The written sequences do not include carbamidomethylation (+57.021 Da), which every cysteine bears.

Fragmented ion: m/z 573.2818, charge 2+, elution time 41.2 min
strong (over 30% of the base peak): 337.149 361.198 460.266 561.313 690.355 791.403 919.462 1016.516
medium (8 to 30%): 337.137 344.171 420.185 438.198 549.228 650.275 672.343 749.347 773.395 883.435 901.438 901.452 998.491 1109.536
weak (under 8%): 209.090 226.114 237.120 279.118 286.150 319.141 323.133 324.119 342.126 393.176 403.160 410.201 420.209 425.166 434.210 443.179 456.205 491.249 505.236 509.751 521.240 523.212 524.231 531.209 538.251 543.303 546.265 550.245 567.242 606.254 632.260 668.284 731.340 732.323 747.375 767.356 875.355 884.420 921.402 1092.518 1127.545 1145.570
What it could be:
* EPQTETVWR: high
Modified residues: none
Chemical formula: C50H76N14O17
Error: -2.0 ppm
Intensity explained: 69%
Source protein: Elongation factor G (fusA, B8H414)
Position in protein: 113-121
Species: Caulobacter vibrioides
Precursor neutral mass: 1144.549 Da
Cleavage: one end was not made by the enzyme
Residues whose order the peaks leave open: W8-R9
What each peak is: y2 (361.198), y3 (460.266), y4 (561.313), y5 (690.355), y6 (791.403), y7 (919.462), y8 (1016.516), b4 (456.205), y2-NH3 (344.171), y4-H2O (543.303), y5-H2O (672.343), y6-H2O (773.395), y7-H2O (901.452), b2-H2O (209.090), b3-H2O (337.149), b4-H2O (438.198), b5-H2O (567.242), b6-H2O (668.284), b7-H2O (767.356)

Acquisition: The sample material stems from Caulobacter vibrioides NA1000. The sample: strain: NA1000; material: whole cells. Protein cleavage by trypsin. The experiment used timsTOF Pro as its mass spectrometer.